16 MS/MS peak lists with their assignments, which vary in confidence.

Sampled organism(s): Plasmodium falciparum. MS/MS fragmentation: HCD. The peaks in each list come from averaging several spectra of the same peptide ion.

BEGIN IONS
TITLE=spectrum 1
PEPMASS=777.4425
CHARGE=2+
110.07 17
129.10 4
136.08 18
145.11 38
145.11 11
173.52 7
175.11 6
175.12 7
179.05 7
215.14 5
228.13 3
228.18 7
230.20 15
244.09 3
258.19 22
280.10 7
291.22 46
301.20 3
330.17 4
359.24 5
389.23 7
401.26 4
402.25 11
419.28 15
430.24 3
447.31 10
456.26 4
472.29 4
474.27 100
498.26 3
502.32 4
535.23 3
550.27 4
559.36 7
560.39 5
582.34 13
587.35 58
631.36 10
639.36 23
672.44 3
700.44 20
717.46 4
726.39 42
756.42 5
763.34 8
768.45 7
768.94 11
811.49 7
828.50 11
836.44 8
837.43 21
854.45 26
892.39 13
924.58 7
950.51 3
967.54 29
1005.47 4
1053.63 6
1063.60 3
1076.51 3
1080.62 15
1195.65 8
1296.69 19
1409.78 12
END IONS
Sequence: [+144.1021]-ITDLLQSGYQK[+144.1021]
Conf.: high, 99%
Molecular formula: C64[13C]6H116N16[15N]2O21 | Theoretical neutral mass: 1552.8704 Da | Bond coverage: 10 of 10
Fragment annotation: 136.08 (imm. Y) | 145.11 (whole tag) | 230.20 (a1) | 258.19 (b1) | 291.22 (y1) | 330.17 (internal TDL) | 359.24 (b2) | 401.26 (y2-H2O) | 402.25 (y2-NH3) | 419.28 (y2) | 456.26 (b3-H2O) | 474.27 (b3) | 559.36 (a4) | 582.34 (y3) | 587.35 (b4) | 639.36 (y4) | 672.44 (a5) | 700.44 (b5) | 726.39 (y5) | 768.45 (precursor-H2O++) | 768.94 (precursor-NH3++) | 828.50 (b6) | 836.44 (y6-H2O) | 837.43 (y6-NH3) | 854.45 (y6) | 950.51 (y7-NH3) | 967.54 (y7) | 1063.60 (y8-NH3) | 1080.62 (y8) | 1195.65 (y9) | 1296.69 (y10)

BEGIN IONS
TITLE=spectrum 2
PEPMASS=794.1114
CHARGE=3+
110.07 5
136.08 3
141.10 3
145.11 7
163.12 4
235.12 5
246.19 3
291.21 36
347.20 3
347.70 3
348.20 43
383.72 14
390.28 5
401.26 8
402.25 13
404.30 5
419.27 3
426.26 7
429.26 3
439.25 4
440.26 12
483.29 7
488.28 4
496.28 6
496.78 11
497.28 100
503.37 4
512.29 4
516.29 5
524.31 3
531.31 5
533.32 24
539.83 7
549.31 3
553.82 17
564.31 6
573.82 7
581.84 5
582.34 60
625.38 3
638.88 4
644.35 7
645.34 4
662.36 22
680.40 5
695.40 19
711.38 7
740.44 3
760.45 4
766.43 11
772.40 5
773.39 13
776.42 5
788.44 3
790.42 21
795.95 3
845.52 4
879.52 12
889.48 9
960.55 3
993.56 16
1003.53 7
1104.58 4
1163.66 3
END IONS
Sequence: [+144.1021]-K[+144.1021]YDALNIGITNVQENQK[+144.1021]
Conf.: high, 99%
Molecular formula: C96[13C]9H174N27[15N]3O32 | Theoretical neutral mass: 2379.3123 Da | Bond coverage: 14 of 16
Fragment annotation: 136.08 (imm. Y) | 145.11 (whole tag) | 291.21 (y1) | 348.20 (b3++) | 383.72 (b4++) | 401.26 (y2-H2O) | 402.25 (y2-NH3) | 419.27 (y2) | 440.26 (b5++) | 488.28 (b6-H2O++) | 497.28 (b6++) | 516.29 (y3-NH3) | 533.32 (y3) | 553.82 (b7++) | 573.82 (b8-NH3++) | 582.34 (b8++) | 638.88 (b9++) | 644.35 (y4-H2O) | 645.34 (y4-NH3) | 662.36 (y4) | 680.40 (b10-H2O++) | 695.40 (b3) | 766.43 (b4) | 772.40 (y5-H2O) | 773.39 (y5-NH3) | 788.44 (precursor-NH3+++) | 790.42 (y5) | 795.95 (b12++) | 879.52 (b5) | 889.48 (y6) | 993.56 (b6) | 1003.53 (y7) | 1104.58 (y8) | 1163.66 (b8)

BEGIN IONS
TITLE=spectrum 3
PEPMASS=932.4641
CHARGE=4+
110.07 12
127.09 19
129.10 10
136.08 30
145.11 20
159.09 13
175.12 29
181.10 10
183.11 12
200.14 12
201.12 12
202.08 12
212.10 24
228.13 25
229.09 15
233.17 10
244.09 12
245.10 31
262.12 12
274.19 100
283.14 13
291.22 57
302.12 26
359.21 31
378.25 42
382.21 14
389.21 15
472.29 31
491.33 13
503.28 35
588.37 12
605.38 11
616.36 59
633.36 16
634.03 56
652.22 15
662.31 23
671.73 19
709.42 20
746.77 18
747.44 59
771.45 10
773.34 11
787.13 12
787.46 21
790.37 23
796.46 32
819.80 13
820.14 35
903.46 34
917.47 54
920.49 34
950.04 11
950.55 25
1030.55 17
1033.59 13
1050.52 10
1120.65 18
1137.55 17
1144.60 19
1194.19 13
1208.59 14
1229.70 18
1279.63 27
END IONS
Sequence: [+144.1021]-IMNIWDLNILNSYNEEDMNNLISNNNLSK[+144.1021]
Conf.: fairly high, 90%
Molecular formula: C155[13C]6H256N42[15N]2O53S2 | Theoretical neutral mass: 3725.8273 Da | Bond coverage: 11 of 28
Fragment annotation: 136.08 (imm. Y) | 145.11 (whole tag) | 159.09 (imm. W) | 274.19 (y1-NH3) | 291.22 (y1) | 378.25 (y2) | 491.33 (y3) | 503.28 (b3) | 588.37 (a4) | 605.38 (y4) | 616.36 (b4) | 917.47 (b6) | 920.49 (y7) | 1030.55 (b7) | 1033.59 (y8) | 1144.60 (b8)

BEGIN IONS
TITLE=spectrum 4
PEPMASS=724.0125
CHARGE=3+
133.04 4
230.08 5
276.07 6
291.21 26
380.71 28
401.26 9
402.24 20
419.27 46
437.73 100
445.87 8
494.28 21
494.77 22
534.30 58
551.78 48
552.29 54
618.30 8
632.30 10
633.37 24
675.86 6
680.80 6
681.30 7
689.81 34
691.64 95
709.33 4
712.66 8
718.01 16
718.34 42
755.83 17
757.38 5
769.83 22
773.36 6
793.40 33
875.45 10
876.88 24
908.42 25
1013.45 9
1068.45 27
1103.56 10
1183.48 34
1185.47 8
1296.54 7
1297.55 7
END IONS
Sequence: [+144.1021]-K[+144.1021]NNNDIDC[+57.0215]DC[+57.0215]VDQK[+144.1021]
Conf.: high, 99%
Molecular formula: C78[13C]9H144N25[15N]3O32S2 | Theoretical neutral mass: 2169.0156 Da | Bond coverage: 9 of 13
Fragment annotation: 133.04 (imm. C(cam)) | 230.08 (internal ND) | 276.07 (internal DC[+57.0215]) | 291.21 (y1) | 401.26 (y2-H2O) | 402.24 (y2-NH3) | 419.27 (y2) | 437.73 (b5++) | 494.28 (b6++) | 494.77 (b6++ isotope) | 534.30 (y3) | 551.78 (b7++) | 552.29 (b7++ isotope) | 633.37 (y4) | 680.80 (b9-NH3++) | 681.30 (b9-NH3++ isotope) | 718.01 (precursor-H2O+++) | 718.34 (precursor-NH3+++) | 793.40 (y5) | 908.42 (y6) | 1068.45 (y7) | 1183.48 (y8)

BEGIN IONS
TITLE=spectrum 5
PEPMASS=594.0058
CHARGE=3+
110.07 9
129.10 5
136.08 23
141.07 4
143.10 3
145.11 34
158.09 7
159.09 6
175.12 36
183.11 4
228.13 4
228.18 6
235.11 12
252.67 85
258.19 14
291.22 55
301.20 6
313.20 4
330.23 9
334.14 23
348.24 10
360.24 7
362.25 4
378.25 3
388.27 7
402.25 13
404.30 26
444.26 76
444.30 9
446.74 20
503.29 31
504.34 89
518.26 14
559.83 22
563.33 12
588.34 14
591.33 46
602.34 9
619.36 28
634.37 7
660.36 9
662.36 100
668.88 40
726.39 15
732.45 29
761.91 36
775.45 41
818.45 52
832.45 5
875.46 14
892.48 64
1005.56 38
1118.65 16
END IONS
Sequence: [+144.1021]-LADFALLC[+57.0215]LDGK[+144.1021]R
Conf.: high, 99%
Molecular formula: C74[13C]6H134N20[15N]2O21S | Theoretical neutral mass: 1778.9957 Da | Bond coverage: 11 of 12
Fragment annotation: 145.11 (whole tag) | 158.09 (y1-NH3) | 175.12 (y1) | 252.67 (y3++) | 258.19 (b1) | 330.23 (internal GK[+144.1021]) | 334.14 (internal ADF) | 444.26 (b3) | 446.74 (y6++) | 503.29 (y7++) | 504.34 (y3) | 559.83 (y8++) | 563.33 (a4) | 591.33 (b4) | 602.34 (y4-NH3) | 619.36 (y4) | 634.37 (a5) | 662.36 (b5) | 668.88 (y10++) | 726.39 (y11++) | 732.45 (y5) | 761.91 (y12++) | 775.45 (b6) | 875.46 (y6-NH3) | 892.48 (y6) | 1005.56 (y7) | 1118.65 (y8)

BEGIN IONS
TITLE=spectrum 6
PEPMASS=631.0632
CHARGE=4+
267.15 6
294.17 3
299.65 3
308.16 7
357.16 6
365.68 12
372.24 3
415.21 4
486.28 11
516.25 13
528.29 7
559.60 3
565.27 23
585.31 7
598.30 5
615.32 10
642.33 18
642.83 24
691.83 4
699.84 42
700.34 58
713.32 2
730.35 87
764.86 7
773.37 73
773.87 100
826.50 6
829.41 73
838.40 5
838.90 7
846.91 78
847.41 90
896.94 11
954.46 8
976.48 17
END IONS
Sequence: [+144.1021]-INNEDVFFDNNNDK[+144.1021]EHIR
Conf.: high, 99%
Molecular formula: C103[13C]6H165N31[15N]2O36 | Theoretical neutral mass: 2520.2237 Da | Bond coverage: 11 of 17
Fragment annotation: 372.24 (b2) | 486.28 (b3) | 528.29 (y7++) | 585.31 (y8++) | 598.30 (b4-NH3) | 615.32 (b4) | 642.33 (y9++) | 642.83 (y9++ isotope) | 699.84 (y10++) | 700.34 (y10++ isotope) | 713.32 (b5-NH3) | 730.35 (b5) | 764.86 (y11-NH3++) | 773.37 (y11++) | 773.87 (y11++ isotope) | 826.50 (y5) | 829.41 (b6) | 838.40 (y12-NH3++) | 838.90 (y12-NH3++ isotope) | 846.91 (y12++) | 847.41 (y12++ isotope) | 976.48 (b7)

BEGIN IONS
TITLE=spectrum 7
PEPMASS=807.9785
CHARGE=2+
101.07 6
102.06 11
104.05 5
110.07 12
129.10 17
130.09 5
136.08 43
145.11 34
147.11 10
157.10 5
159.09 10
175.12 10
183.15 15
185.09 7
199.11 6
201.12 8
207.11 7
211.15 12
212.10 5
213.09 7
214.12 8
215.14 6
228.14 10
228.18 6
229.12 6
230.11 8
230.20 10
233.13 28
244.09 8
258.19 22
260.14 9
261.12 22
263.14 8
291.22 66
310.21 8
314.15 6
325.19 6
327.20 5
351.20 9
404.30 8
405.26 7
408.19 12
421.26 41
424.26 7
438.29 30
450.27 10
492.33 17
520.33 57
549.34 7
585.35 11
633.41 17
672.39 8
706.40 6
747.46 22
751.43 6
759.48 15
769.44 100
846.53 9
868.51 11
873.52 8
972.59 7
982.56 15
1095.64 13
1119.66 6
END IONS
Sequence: [+144.1021]-IYVINVPSFFK[+144.1021]
Conf.: high, 99%
Molecular formula: C75[13C]6H123N15[15N]2O17 | Theoretical neutral mass: 1613.9425 Da | Bond coverage: 10 of 10
Fragment annotation: 136.08 (imm. Y) | 145.11 (whole tag) | 157.10 (internal PS-CO) | 185.09 (internal PS) | 214.12 (internal NV) | 228.14 (internal IN) | 230.20 (a1) | 258.19 (b1) | 263.14 (internal YV) | 291.22 (y1) | 327.20 (internal VIN) | 421.26 (b2) | 424.26 (internal INVP) | 438.29 (y2) | 492.33 (a3) | 520.33 (b3) | 585.35 (y3) | 633.41 (b4) | 672.39 (y4) | 747.46 (b5) | 751.43 (y5-H2O) | 769.44 (y5) | 846.53 (b6) | 868.51 (y6) | 982.56 (y7) | 1095.64 (y8)

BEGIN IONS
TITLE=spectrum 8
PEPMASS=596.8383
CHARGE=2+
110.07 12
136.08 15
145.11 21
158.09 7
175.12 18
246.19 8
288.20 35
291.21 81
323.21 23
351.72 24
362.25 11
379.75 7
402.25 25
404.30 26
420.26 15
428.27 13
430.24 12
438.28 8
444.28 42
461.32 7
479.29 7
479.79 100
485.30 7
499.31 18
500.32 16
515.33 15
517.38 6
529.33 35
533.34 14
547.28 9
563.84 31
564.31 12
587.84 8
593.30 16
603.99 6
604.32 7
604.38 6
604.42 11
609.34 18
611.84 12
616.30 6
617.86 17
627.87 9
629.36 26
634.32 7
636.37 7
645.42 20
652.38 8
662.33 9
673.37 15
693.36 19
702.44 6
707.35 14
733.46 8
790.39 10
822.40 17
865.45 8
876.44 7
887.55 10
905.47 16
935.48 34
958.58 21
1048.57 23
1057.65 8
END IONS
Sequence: [+144.1021]-LLEEFEIR
Conf.: high, 99%
Molecular formula: C52[13C]3H89N12[15N]O16 | Theoretical neutral mass: 1191.6621 Da | Bond coverage: 6 of 7
Fragment annotation: 145.11 (whole tag) | 158.09 (y1-NH3) | 175.12 (y1) | 288.20 (y2) | 500.32 (b3) | 547.28 (y4-NH3) | 564.31 (y4) | 587.84 (precursor-H2O++) | 629.36 (b4) | 693.36 (y5) | 822.40 (y6) | 905.47 (b6) | 935.48 (y7)

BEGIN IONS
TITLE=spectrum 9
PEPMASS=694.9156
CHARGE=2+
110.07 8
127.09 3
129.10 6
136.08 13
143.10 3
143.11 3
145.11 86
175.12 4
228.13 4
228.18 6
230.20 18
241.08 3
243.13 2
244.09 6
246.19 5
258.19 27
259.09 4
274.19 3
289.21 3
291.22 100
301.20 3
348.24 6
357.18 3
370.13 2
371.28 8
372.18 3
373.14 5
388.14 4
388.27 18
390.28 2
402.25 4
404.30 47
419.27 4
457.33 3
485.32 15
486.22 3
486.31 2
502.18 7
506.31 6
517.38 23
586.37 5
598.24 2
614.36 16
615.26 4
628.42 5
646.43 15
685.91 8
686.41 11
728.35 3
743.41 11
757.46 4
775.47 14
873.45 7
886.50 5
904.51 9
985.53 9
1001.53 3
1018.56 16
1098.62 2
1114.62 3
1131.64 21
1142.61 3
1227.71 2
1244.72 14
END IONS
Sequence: [+144.1021]-ILNEEELLK[+144.1021]
Conf.: high, 99%
Molecular formula: C57[13C]6H109N13[15N]2O19 | Theoretical neutral mass: 1387.8166 Da | Bond coverage: 8 of 8
Fragment annotation: 145.11 (whole tag) | 228.13 (internal LN) | 230.20 (a1) | 241.08 (internal EE-H2O) | 243.13 (internal EL) | 244.09 (internal NE) | 258.19 (b1) | 259.09 (internal EE) | 274.19 (y1-NH3) | 291.22 (y1) | 357.18 (internal LNE) | 370.13 (internal EEE-H2O) | 371.28 (b2) | 372.18 (internal EEL) | 373.14 (internal NEE) | 388.14 (internal EEE) | 404.30 (y2) | 457.33 (a3) | 485.32 (b3) | 486.22 (internal LNEE) | 502.18 (internal NEEE) | 517.38 (y3) | 586.37 (a4) | 614.36 (b4) | 628.42 (y4-H2O) | 646.43 (y4) | 685.91 (precursor-H2O++) | 686.41 (precursor-NH3++) | 743.41 (b5) | 757.46 (y5-H2O) | 775.47 (y5) | 886.50 (y6-H2O) | 904.51 (y6) | 985.53 (b7) | 1001.53 (y7-NH3) | 1018.56 (y7) | 1098.62 (b8) | 1114.62 (y8-NH3) | 1131.64 (y8)

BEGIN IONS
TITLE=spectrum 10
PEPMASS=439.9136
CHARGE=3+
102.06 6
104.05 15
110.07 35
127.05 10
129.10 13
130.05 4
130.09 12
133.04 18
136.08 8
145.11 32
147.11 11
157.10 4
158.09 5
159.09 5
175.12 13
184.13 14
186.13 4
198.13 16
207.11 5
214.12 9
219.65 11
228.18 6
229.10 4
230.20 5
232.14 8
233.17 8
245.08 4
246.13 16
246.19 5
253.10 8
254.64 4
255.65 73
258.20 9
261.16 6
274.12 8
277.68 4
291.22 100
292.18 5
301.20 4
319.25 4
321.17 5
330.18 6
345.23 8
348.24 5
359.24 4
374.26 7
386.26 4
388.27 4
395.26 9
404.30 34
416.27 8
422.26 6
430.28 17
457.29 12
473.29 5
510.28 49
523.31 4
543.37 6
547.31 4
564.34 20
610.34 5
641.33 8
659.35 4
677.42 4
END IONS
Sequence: [+144.1021]-IHDMLC[+57.0215]LK[+144.1021]
Conf.: high, 99%
Molecular formula: C52[13C]6H100N14[15N]2O14S2 | Theoretical neutral mass: 1316.7188 Da | Bond coverage: 7 of 7
Fragment annotation: 104.05 (imm. M) | 110.07 (imm. H) | 133.04 (imm. C(cam)) | 145.11 (whole tag) | 198.13 (b2++) | 230.20 (a1) | 246.13 (internal LC[+57.0215]-CO) | 253.10 (internal HD) | 255.65 (b3++) | 258.20 (b1) | 274.12 (internal LC[+57.0215]) | 291.22 (y1) | 321.17 (b4++) | 395.26 (b2) | 404.30 (y2) | 510.28 (b3) | 547.31 (y3-NH3) | 564.34 (y3) | 641.33 (b4) | 677.42 (y4)

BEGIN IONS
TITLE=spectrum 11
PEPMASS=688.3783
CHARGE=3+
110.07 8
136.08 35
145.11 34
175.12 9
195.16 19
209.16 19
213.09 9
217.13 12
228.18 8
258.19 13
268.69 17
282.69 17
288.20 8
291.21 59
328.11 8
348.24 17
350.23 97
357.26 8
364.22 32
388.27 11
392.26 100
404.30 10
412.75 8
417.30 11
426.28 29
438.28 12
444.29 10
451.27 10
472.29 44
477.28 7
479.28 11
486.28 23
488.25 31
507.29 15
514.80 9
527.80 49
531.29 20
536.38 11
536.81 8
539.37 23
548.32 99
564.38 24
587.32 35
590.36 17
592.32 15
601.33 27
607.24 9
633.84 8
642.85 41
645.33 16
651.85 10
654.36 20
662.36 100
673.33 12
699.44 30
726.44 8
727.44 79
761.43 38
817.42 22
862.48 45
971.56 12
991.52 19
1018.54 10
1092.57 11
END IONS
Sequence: [+144.1021]-K[+144.1021]FYPFTETVNPYLR
Conf.: high, 99%
Molecular formula: C94[13C]6H147N21[15N]2O24 | Theoretical neutral mass: 2062.1131 Da | Bond coverage: 13 of 13 | Protein match: Uncharacterized J domain-containing protein PF3D7_1401100 (PF14_0013, Q8IM77) | Protein positions: 379-392
Fragment annotation: 136.08 (imm. Y) | 145.11 (whole tag) | 175.12 (y1) | 209.16 (b1++) | 282.69 (b2++) | 288.20 (y2) | 364.22 (b3++) | 412.75 (b4++) | 417.30 (b1) | 451.27 (y3) | 477.28 (b5-H2O++) | 486.28 (b5++) | 488.25 (internal NPYL) | 527.80 (b6-H2O++) | 531.29 (y4-NH3) | 536.38 (a2) | 536.81 (b6++) | 548.32 (y4) | 564.38 (b2) | 592.32 (b7-H2O++) | 601.33 (b7++) | 642.85 (b8-H2O++) | 645.33 (y5-NH3) | 651.85 (b8++) | 662.36 (y5) | 699.44 (a3) | 727.44 (b3) | 761.43 (y6) | 862.48 (y7) | 971.56 (b5) | 991.52 (y8) | 1092.57 (y9)

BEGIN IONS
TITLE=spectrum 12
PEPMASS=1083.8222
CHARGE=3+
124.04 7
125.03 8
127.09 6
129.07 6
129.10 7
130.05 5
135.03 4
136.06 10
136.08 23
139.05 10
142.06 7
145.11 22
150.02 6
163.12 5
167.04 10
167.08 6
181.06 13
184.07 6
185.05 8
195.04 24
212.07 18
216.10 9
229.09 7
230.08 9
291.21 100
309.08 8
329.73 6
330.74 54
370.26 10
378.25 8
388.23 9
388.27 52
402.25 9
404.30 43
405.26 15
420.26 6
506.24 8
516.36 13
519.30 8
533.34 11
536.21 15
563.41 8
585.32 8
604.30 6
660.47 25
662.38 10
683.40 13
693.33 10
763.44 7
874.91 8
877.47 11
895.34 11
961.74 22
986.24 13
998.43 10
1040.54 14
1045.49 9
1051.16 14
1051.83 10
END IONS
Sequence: [+144.1021]-K[+144.1021]EHS[+79.9663]NEC[+57.0215]FTHNDNEVYNTEELK[+144.1021]
Conf.: low, 50%
Close rivals: [+144.1021]-K[+144.1021]EHSNEC[+57.0215]FT[+79.9663]HNDNEVYNTEELK[+144.1021] - low, 40%
Fragment annotation (top candidate): 136.08 (imm. Y) | 145.11 (whole tag) | 291.21 (y1) | 404.30 (y2) | 533.34 (y3) | 662.38 (y4) | 683.40 (b3) | 763.44 (y5) | 874.91 (y13++) | 877.47 (y6) | 1040.54 (y7) | 1051.16 (precursor-H3PO4+++)

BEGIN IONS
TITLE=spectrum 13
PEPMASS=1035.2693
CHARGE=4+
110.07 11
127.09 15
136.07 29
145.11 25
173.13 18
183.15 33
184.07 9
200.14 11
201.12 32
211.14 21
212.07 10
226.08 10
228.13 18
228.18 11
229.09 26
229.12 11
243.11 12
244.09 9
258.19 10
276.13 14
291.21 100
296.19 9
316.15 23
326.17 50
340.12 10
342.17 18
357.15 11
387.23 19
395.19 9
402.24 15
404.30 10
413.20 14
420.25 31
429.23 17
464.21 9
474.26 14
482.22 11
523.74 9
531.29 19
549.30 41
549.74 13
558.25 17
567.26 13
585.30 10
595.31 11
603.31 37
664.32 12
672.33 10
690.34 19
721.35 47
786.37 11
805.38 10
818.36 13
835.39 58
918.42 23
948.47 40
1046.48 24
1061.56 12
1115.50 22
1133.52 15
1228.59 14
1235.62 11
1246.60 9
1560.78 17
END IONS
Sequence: [+144.1021]-IESESNNQSISSFQNNILSLDIPLDSSLLNGDEEK[+144.1021]
Conf.: high, 99%
Molecular formula: C170[13C]6H285N45[15N]2O67 | Theoretical neutral mass: 4137.0481 Da | Bond coverage: 19 of 34
Fragment annotation: 145.11 (whole tag) | 173.13 (internal SI-CO) | 183.15 (internal IP-CO) | 200.14 (internal NI-CO) | 201.12 (internal SI) | 211.14 (internal IP) | 228.13 (internal NI) | 229.09 (internal NN) | 229.12 (internal LD) | 243.11 (internal NQ) | 258.19 (b1) | 276.13 (internal FQ) | 291.21 (y1) | 316.15 (internal SLD) | 326.17 (internal DIP) | 342.17 (internal NNI) | 357.15 (internal NNQ) | 387.23 (b2) | 402.24 (y2-H2O) | 413.20 (internal PLDS) | 420.25 (y2) | 429.23 (internal LSLD) | 474.26 (b3) | 531.29 (y3-H2O) | 549.30 (y3) | 585.30 (b4-H2O) | 603.31 (b4) | 664.32 (y4) | 672.33 (b5-H2O) | 690.34 (b5) | 721.35 (y5) | 786.37 (b6-H2O) | 818.36 (y6-NH3) | 835.39 (y6) | 918.42 (b7) | 948.47 (y7) | 1046.48 (b8) | 1061.56 (y8) | 1115.50 (b9-H2O) | 1133.52 (b9) | 1228.59 (b10-H2O) | 1235.62 (y10) | 1246.60 (b10) | 1560.78 (y13)

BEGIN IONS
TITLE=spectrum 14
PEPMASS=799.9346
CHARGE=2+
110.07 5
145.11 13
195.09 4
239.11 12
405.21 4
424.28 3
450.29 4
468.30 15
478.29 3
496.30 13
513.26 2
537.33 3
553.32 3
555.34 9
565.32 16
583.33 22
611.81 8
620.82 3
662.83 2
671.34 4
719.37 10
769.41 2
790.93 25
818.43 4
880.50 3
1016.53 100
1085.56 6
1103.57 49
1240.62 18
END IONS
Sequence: [+144.1021]-ITHSPTVSQVTER
Conf.: high, 99%
Molecular formula: C65[13C]3H115N20[15N]O23 | Theoretical neutral mass: 1597.8546 Da | Bond coverage: 7 of 12
Fragment annotation: 110.07 (imm. H) | 145.11 (whole tag) | 239.11 (internal TH) | 405.21 (y3) | 468.30 (a3) | 478.29 (b3-H2O) | 496.30 (b3) | 513.26 (internal PTVSQ) | 555.34 (a4) | 565.32 (b4-H2O) | 583.33 (b4) | 611.81 (y11-H2O++) | 620.82 (y11++) | 671.34 (y12++) | 719.37 (y6) | 790.93 (precursor-H2O++) | 818.43 (y7) | 880.50 (b7) | 1016.53 (y9) | 1085.56 (y10-H2O) | 1103.57 (y10) | 1240.62 (y11)

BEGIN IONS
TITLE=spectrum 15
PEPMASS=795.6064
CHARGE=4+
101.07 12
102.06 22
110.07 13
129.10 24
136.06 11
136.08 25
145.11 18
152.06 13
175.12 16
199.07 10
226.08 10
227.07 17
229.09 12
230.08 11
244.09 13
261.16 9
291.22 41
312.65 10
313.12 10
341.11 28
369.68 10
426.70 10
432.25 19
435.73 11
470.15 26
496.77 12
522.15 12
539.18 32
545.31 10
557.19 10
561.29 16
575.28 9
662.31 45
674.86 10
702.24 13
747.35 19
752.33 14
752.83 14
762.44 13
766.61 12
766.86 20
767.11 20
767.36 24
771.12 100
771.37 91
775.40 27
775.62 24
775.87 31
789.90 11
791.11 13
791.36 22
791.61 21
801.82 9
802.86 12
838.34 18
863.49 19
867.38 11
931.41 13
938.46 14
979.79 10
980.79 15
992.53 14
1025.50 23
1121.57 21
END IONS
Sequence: [+144.1021]-LEEERS[+79.9663]NTC[+57.0215]EETEQVEETSNNK[+144.1021]R
Conf.: fairly high, 85%
Close rivals: [+144.1021]-LEEERSNT[+79.9663]C[+57.0215]EETEQVEETSNNK[+144.1021]R - very low, 5%
Molecular formula: C117[13C]6H204N37[15N]2O55PS | Theoretical neutral mass: 3178.3965 Da | Bond coverage: 7 of 22
Fragment annotation (top candidate): 101.07 (imm. Q) | 102.06 (imm. E) | 145.11 (whole tag) | 175.12 (y1) | 432.25 (y6++) | 435.73 (b6-H3PO4++) | 496.77 (y7++) | 561.29 (y8++) | 674.86 (y10++) | 752.33 (b11-H3PO4++) | 752.83 (b11-H3PO4++ isotope) | 762.44 (y5) | 771.12 (precursor-H3PO4++++) | 771.37 (precursor-H3PO4++++ isotope) | 789.90 (y12++) | 791.11 (precursor-H2O++++) | 791.36 (precursor-NH3++++) | 791.61 (precursor-NH3++++ isotope) | 802.86 (b12-H3PO4++) | 863.49 (y6) | 867.38 (b13-H3PO4++) | 931.41 (b14-H3PO4++) | 992.53 (y7) | 1121.57 (y8)

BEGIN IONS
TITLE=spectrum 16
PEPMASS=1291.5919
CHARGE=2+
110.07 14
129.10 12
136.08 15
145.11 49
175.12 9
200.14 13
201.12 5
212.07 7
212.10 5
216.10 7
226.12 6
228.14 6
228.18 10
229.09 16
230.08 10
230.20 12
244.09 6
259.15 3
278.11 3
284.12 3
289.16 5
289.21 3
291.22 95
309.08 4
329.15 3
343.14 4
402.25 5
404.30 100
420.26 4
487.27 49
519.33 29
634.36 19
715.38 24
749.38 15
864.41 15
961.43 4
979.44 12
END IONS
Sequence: [+144.1021]-LNDDINTTNMNNVDDDDDLK[+144.1021]
Conf.: fairly high, 90%
Molecular formula: C98[13C]6H168N28[15N]2O44S | Theoretical neutral mass: 2581.1693 Da | Bond coverage: 9 of 19
Fragment annotation: 145.11 (whole tag) | 200.14 (internal IN-CO) | 216.10 (internal NT) | 228.14 (internal IN) | 229.09 (internal NN) | 230.08 (internal ND) | 230.20 (a1) | 291.22 (y1) | 329.15 (internal NVD) | 404.30 (y2) | 487.27 (b3) | 519.33 (y3) | 634.36 (y4) | 715.38 (b5) | 749.38 (y5) | 864.41 (y6) | 961.43 (y7-H2O) | 979.44 (y7)